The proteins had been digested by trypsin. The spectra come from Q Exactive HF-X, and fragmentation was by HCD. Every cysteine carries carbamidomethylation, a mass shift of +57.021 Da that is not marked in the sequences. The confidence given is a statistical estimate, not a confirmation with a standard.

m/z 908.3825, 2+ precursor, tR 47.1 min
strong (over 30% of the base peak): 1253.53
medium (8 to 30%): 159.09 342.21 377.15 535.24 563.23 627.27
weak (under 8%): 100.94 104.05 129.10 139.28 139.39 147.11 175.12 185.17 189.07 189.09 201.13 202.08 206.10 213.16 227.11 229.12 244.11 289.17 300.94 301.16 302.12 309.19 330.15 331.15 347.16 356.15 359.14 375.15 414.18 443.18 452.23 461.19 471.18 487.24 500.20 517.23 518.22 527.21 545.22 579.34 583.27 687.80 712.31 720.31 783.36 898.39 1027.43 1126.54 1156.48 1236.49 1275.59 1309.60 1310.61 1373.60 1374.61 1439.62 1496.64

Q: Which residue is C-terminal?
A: R (arginine).

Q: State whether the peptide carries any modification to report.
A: No, there is none to report.

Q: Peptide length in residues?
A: Its length is 15 residues.

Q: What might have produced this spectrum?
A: STMGWPEEDAEMYNR - high

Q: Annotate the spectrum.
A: 175.12 y1 | 289.17 y2 | 452.23 y3 | 583.27 y4 | 783.36 y6 | 898.39 y7 | 1027.43 y8 | 1156.48 y9 | 1253.53 y10 | 627.27 y10^2+ | 1439.62 y11 | 720.31 y11^2+ | 1496.64 y12 | 189.09 b2 | 377.15 b4 | 563.23 b5 | 302.12 b3-18 | 359.14 b4-18 | 545.22 b5-18 | 535.24 a5 | 189.07 internal-MG | 227.11 internal-PE | 244.11 internal-GW | 356.15 internal-PEE | 375.15 internal-MGW | 471.18 internal-PEED | 104.05 Imm-M | 159.09 Imm-W